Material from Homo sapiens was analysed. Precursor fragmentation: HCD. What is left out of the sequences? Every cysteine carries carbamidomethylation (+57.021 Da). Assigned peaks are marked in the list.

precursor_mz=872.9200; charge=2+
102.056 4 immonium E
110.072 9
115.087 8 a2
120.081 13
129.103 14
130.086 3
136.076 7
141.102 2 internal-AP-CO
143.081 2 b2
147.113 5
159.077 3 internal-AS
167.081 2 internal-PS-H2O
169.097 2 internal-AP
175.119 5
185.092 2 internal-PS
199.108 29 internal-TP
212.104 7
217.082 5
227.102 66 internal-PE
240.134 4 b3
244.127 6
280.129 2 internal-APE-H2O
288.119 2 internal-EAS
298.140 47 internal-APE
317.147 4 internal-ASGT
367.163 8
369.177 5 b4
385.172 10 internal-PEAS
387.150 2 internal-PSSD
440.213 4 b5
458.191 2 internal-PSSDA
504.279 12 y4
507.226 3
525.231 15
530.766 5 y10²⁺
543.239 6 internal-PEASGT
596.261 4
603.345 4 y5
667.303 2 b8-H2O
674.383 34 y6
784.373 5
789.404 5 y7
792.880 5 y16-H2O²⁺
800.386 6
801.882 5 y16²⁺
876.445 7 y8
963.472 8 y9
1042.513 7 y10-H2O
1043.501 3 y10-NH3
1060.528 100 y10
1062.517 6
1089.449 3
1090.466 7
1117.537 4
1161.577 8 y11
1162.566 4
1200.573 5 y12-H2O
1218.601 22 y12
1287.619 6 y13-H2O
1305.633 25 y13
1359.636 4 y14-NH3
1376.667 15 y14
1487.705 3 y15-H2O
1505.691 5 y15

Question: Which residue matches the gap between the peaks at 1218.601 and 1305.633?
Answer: Spacing 87.032 -> serine (S), residue mass 87.032.

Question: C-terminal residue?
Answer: E, glutamate.

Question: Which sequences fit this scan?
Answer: AAPEASGTPSSDAVSRLE 99%